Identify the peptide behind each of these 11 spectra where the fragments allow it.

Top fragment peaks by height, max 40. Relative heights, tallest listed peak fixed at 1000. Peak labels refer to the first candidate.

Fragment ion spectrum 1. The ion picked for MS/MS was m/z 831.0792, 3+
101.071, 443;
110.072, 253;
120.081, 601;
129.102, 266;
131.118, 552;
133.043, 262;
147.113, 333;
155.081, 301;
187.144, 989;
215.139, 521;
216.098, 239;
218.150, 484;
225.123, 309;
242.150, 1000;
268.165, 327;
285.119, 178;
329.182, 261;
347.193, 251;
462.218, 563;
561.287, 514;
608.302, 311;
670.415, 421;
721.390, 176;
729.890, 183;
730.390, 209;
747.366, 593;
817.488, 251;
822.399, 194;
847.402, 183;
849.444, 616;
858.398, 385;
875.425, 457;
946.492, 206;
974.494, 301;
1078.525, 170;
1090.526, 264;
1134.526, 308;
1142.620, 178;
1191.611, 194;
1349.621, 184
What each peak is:
| m/z | ion |
|---|---|
| 147.113 | y1 |
| 218.150 | y2 |
| 347.193 | y3 |
| 462.218 | y4 |
| 561.287 | y5 |
| 747.366 | y6 |
| 875.425 | y7 |
| 974.494 | y8 |
| 1134.526 | y9 |
| 1349.621 | y11 |
| 242.150 | b2 |
| 849.444 | b7 |
| 946.492 | b8 |
| 1142.620 | b10 |
| 129.102 | y1-H2O |
| 329.182 | y3-H2O |
| 858.398 | y7-NH3 |
| 225.123 | b2-NH3 |
| 216.098 | internal-SQ |
| 101.071 | imm Q |
| 110.072 | imm H |
| 133.043 | imm C(cam) |
Peptide call: LQLDLHEPPVSQC(cam)VQWVDEAK
Estimated confidence: confident
Mods: carbamidomethylation on C13 | Theoretical neutral mass: 2490.2213 Da | Source protein: Lysine-specific demethylase 9 (RSBN1, Q5VWQ0) | Protein positions: 634-654 | Measured neutral mass: 2490.216 Da | Order not fixed by the main ion series: L1-Q2, L3-E7, P9-V10, S11-Q12

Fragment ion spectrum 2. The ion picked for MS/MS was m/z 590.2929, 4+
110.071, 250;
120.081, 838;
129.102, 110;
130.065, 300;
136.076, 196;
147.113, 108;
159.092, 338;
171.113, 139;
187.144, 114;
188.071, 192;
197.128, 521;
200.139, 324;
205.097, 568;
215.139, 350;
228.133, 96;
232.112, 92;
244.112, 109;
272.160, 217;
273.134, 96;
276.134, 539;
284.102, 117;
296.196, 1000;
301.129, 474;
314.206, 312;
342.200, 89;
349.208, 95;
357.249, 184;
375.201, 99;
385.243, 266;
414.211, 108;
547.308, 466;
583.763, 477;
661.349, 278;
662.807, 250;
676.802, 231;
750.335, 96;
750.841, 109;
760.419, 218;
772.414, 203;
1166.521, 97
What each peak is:
| m/z | ion |
|---|---|
| 147.113 | y1 |
| 349.208 | y3 |
| 547.308 | y5 |
| 661.349 | y6 |
| 760.419 | y7 |
| 301.129 | b2 |
| 414.211 | b3 |
| 1166.521 | b10 |
| 583.763 | b10++ |
| 676.802 | b11++ |
| 750.335 | b12++ |
| 129.102 | y1-H2O |
| 273.134 | a2 |
| 200.139 | internal-IN-CO |
| 228.133 | internal-IN |
| 110.071 | imm H |
| 120.081 | imm F |
| 136.076 | imm Y |
| 159.092 | imm W |
| 750.841 | b12++ isotope |
Peptide call: YHINSVHAEDWFVVNPTTTK
Estimated confidence: confident
Mods: none | Theoretical neutral mass: 2357.1440 Da | Source protein: Zinc finger protein 512 (ZNF512, Q96ME7) | Protein positions: 457-476 | Measured neutral mass: 2357.142 Da | Order not fixed by the main ion series: Y1-H2, N4-D10, P16-T17

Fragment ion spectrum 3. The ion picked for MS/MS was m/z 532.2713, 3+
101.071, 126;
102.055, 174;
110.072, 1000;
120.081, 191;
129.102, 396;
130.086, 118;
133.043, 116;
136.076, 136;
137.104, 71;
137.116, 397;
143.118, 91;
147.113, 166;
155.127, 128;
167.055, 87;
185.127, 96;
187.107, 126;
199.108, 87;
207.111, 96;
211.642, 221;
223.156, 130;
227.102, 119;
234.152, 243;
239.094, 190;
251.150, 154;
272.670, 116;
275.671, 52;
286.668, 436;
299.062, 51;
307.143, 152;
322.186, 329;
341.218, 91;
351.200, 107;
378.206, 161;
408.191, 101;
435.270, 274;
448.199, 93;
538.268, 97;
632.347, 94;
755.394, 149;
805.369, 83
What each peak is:
| m/z | ion |
|---|---|
| 147.113 | y1 |
| 307.143 | y2 |
| 408.191 | y3 |
| 251.150 | b2 |
| 322.186 | b3 |
| 435.270 | b4 |
| 286.668 | b5++ |
| 129.102 | y1-H2O |
| 130.086 | y1-NH3 |
| 223.156 | a2 |
| 185.127 | internal-LA |
| 110.072 | imm H |
| 133.043 | imm C(cam) |
Peptide call: HLALHAATSGDLTC(cam)K
Estimated confidence: confident
Mods: carbamidomethylation on C14 | Theoretical neutral mass: 1593.7933 Da | Source protein: Zinc finger protein PLAG1 (PLAG1, Q6DJT9) | Protein positions: 139-153 | Measured neutral mass: 1593.792 Da | Order not fixed by the main ion series: H1-L2, A6-L12

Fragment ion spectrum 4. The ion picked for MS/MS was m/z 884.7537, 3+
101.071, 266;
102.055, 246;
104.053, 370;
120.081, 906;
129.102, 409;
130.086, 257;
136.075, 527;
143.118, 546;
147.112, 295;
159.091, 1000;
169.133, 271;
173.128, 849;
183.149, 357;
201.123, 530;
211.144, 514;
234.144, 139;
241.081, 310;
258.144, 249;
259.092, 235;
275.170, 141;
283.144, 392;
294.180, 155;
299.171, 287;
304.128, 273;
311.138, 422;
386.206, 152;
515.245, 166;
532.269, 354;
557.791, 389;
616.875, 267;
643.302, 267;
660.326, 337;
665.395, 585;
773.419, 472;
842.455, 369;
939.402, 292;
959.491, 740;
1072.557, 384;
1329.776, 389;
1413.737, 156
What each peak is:
| m/z | ion |
|---|---|
| 147.112 | y1 |
| 275.170 | y2 |
| 532.269 | y4 |
| 660.326 | y5 |
| 773.419 | y6 |
| 959.491 | y7 |
| 1413.737 | y11 |
| 201.123 | b2 |
| 129.102 | y1-H2O |
| 130.086 | y1-NH3 |
| 258.144 | y2-NH3 |
| 386.206 | y3-H2O |
| 515.245 | y4-NH3 |
| 643.302 | y5-NH3 |
| 173.128 | a2 |
| 183.149 | internal-PL-CO |
| 211.144 | internal-PL |
| 241.081 | internal-EE-H2O |
| 259.092 | internal-EE |
| 101.071 | imm Q |
| 102.055 | imm E |
| 104.053 | imm M |
| 120.081 | imm F |
| 159.091 | imm W |
Peptide call: TVEEEESNFSSPLMLWLQQEQK
Estimated confidence: fairly confident
Mods: none | Theoretical neutral mass: 2651.2425 Da | Source protein: Histone-lysine N-methyltransferase 2A (KMT2A, Q03164) | Protein positions: 3634-3655 | Measured neutral mass: 2651.239 Da | Order not fixed by the main ion series: T1-V2, E3-S11, P12-L15, Q19-E20

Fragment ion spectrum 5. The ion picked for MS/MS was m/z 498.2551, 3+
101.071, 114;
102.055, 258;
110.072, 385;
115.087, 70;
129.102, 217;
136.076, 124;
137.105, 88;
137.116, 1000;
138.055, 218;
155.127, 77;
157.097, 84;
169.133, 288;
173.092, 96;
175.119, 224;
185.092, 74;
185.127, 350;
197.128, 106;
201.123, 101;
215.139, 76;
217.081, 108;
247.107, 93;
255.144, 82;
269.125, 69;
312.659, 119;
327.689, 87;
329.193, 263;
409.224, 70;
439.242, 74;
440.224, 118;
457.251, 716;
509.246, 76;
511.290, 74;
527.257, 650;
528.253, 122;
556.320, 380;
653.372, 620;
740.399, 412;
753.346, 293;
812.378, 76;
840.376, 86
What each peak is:
| m/z | ion |
|---|---|
| 175.119 | y1 |
| 329.193 | y3 |
| 457.251 | y4 |
| 556.320 | y5 |
| 653.372 | y6 |
| 740.399 | y7 |
| 527.257 | b5 |
| 312.659 | b6++ |
| 753.346 | b7 |
| 840.376 | b8 |
| 255.144 | y2-NH3 |
| 439.242 | y4-H2O |
| 440.224 | y4-NH3 |
| 269.125 | b2-NH3 |
| 509.246 | b5-H2O |
| 102.055 | a1 |
| 157.097 | internal-PS-CO |
| 169.133 | internal-PV-CO |
| 185.092 | internal-PS |
| 197.128 | internal-PV |
| 217.081 | internal-ES |
| 101.071 | imm Q |
Peptide call: ERPSGPESPVQGPR
Estimated confidence: confident
Mods: none | Theoretical neutral mass: 1491.7430 Da | Source protein: Histone-lysine N-methyltransferase 2B (KMT2B, Q9UMN6) | Protein positions: 854-867 | Measured neutral mass: 1491.743 Da | Order not fixed by the main ion series: E1-G5, G12-P13

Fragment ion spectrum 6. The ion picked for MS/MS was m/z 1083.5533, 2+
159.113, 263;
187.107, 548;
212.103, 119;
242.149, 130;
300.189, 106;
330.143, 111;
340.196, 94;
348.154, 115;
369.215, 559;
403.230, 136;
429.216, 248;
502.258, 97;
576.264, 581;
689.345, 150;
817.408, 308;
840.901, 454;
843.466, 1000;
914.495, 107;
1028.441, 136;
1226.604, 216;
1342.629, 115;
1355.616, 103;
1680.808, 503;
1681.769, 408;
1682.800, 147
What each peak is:
| m/z | ion |
|---|---|
| 403.230 | y3 |
| 1028.441 | y8 |
| 1226.604 | y10 |
| 1680.808 | y14 |
| 840.901 | y14++ |
| 187.107 | b2 |
| 300.189 | b3 |
| 369.215 | b4-H2O |
| 159.113 | a2 |
| 212.103 | internal-PN |
| 340.196 | internal-PNK |
Peptide call: SVLSVPNKDVVHMQNDVER
Estimated confidence: fairly confident
Mods: none | Theoretical neutral mass: 2165.0899 Da | Source protein: Lysine-specific demethylase PHF2 (PHF2, O75151) | Protein positions: 570-588 | Measured neutral mass: 2165.092 Da | Order not fixed by the main ion series: S1-V2, S4-V5, P6-D9, H12-D16, V17-R19

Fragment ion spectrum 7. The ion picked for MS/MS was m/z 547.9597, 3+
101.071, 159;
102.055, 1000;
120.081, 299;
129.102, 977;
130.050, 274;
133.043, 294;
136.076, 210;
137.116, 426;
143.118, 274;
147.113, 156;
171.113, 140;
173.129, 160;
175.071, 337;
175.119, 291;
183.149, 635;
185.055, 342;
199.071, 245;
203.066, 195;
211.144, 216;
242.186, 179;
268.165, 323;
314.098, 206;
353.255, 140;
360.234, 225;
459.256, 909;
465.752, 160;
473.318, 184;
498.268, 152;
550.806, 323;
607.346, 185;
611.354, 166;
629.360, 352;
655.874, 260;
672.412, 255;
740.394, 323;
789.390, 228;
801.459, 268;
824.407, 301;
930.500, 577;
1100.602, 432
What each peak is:
| m/z | ion |
|---|---|
| 147.113 | y1 |
| 459.256 | y4 |
| 629.360 | y6 |
| 789.390 | y7 |
| 498.268 | b6 |
| 611.354 | b7 |
| 740.394 | b8 |
| 129.102 | y1-H2O |
| 120.081 | b3-H2O++ |
| 268.165 | internal-GLP |
| 101.071 | imm Q |
| 102.055 | imm E |
| 133.043 | imm C(cam) |
Peptide call: KAGPGSLELC(cam)GLPSQK
Estimated confidence: fairly confident
Mods: carbamidomethylation on C10 | Theoretical neutral mass: 1640.8556 Da | Source protein: Ribosomal RNA processing protein 1 homolog B (RRP1B, Q14684) | Protein positions: 574-589 | Measured neutral mass: 1640.857 Da | Order not fixed by the main ion series: K1-S6, G11-L12, P13-Q15

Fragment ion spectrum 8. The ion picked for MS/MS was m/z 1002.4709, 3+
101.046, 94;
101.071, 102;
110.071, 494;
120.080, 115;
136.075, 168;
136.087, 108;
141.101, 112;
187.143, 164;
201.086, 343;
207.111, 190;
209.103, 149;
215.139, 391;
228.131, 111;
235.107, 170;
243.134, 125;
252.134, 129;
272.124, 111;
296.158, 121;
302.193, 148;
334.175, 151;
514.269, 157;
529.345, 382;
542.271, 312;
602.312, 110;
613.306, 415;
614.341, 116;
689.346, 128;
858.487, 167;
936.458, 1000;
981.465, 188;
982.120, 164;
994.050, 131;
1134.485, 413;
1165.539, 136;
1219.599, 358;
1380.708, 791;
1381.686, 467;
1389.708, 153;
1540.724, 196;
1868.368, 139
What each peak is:
| m/z | ion |
|---|---|
| 529.345 | y4 |
| 1380.708 | y11 |
| 936.458 | y15++ |
| 235.107 | b2 |
| 334.175 | b3 |
| 542.271 | b5 |
| 613.306 | b6 |
| 1134.485 | b11 |
| 207.111 | a2 |
| 187.143 | internal-TL-CO |
| 209.103 | internal-AH |
| 215.139 | internal-TL |
| 101.071 | imm Q |
| 110.071 | imm H |
| 120.080 | imm F |
| 136.075 | imm Y |
Peptide call: AYVAHATSM(ox)GEPPHC(cam)PFYDTLDQLLR
Estimated confidence: fairly confident
Mods: oxidation on M9 and carbamidomethylation on C15 | Theoretical neutral mass: 3004.3848 Da | Source protein: Myb/SANT-like DNA-binding domain-containing protein 7 (MSANTD7, A0A1W2PQ72) | Protein positions: 76-101 | Measured neutral mass: 3004.391 Da | Order not fixed by the main ion series: A1-Y2, A4-H5, T7-E11, P12-C15, P16-D22, Q23-R26

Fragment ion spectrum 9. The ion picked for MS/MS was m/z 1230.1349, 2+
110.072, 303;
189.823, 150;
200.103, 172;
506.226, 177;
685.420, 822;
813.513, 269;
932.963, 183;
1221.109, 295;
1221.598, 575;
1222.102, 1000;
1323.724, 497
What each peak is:
| m/z | ion |
|---|---|
| 685.420 | y6 |
| 813.513 | y7 |
| 1323.724 | y11 |
| 200.103 | b2 |
| 1221.109 | precursor-H2O++ |
| 1221.598 | precursor-NH3++ |
| 110.072 | imm H |
| 1222.102 | precursor-NH3++ isotope |
Peptide call: QALAEHEDELPEHFKPSQLIK
Estimated confidence: tentative
Measured neutral mass: 2458.255 Da

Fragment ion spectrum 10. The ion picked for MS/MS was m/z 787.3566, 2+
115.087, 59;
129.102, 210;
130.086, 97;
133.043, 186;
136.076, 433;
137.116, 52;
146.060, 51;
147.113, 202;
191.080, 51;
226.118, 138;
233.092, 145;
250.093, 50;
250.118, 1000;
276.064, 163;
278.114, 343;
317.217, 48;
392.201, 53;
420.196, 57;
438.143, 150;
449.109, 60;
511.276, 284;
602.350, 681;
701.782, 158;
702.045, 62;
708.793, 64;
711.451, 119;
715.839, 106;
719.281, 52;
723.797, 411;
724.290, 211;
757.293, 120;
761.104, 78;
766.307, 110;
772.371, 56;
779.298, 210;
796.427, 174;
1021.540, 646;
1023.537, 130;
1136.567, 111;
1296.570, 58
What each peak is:
| m/z | ion |
|---|---|
| 147.113 | y1 |
| 317.217 | y3 |
| 602.350 | y6 |
| 796.427 | y8 |
| 1021.540 | y10 |
| 511.276 | y10++ |
| 1136.567 | y11 |
| 278.114 | b2 |
| 438.143 | b3 |
| 129.102 | y1-H2O |
| 130.086 | y1-NH3 |
| 250.118 | a2 |
| 226.118 | internal-PQ |
| 276.064 | internal-C(cam)D |
| 420.196 | internal-PQGH |
| 133.043 | imm C(cam) |
| 136.076 | imm Y |
Peptide call: NYC(cam)DPQGHPSTGLK
Estimated confidence: confident
Mods: carbamidomethylation on C3 | Theoretical neutral mass: 1572.6991 Da | Source protein: Nibrin (NBN, O60934) | Protein positions: 321-334 | Measured neutral mass: 1572.699 Da | Order not fixed by the main ion series: N1-Y2, P5-Q6, G7-H8, P9-T11, G12-L13

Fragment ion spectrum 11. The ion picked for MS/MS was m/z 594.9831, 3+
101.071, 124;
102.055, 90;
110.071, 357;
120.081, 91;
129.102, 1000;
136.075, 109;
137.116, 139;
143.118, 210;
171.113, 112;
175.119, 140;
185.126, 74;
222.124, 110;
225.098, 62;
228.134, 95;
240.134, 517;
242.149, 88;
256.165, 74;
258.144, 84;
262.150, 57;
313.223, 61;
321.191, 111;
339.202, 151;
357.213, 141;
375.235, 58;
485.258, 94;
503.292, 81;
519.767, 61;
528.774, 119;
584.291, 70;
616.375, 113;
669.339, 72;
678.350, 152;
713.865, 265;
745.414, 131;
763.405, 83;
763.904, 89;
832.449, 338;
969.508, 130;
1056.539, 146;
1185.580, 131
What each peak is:
| m/z | ion |
|---|---|
| 175.119 | y1 |
| 262.150 | y2 |
| 375.235 | y3 |
| 503.292 | y4 |
| 616.375 | y5 |
| 745.414 | y6 |
| 832.449 | y7 |
| 969.508 | y8 |
| 485.258 | y8++ |
| 1056.539 | y9 |
| 528.774 | y9++ |
| 1185.580 | y10 |
| 678.350 | y12++ |
| 713.865 | y13++ |
| 763.405 | y14++ |
| 258.144 | b2 |
| 357.213 | b3 |
| 519.767 | b10++ |
| 584.291 | b11++ |
| 669.339 | y12-H2O++ |
| 240.134 | b2-H2O |
| 339.202 | b3-H2O |
| 102.055 | a1 |
| 143.118 | internal-VA-CO |
| 171.113 | internal-VA |
| 225.098 | internal-SH |
| 228.134 | internal-VAG |
| 242.149 | internal-LQ |
| 101.071 | imm Q |
| 110.071 | imm H |
| 763.904 | y14++ isotope |
Peptide call: EKVAGIESHSELQISR
Estimated confidence: confident
Mods: none | Theoretical neutral mass: 1781.9272 Da | Source protein: Nuclear mitotic apparatus protein 1 (NUMA1, Q14980) | Protein positions: 854-869 | Measured neutral mass: 1781.927 Da | Order not fixed by the main ion series: E1-K2, G5-I6

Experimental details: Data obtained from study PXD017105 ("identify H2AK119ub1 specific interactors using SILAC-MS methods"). Species: Homo sapiens. Protease used: trypsin. MS instrument: Q Exactive | fragmentation: HCD.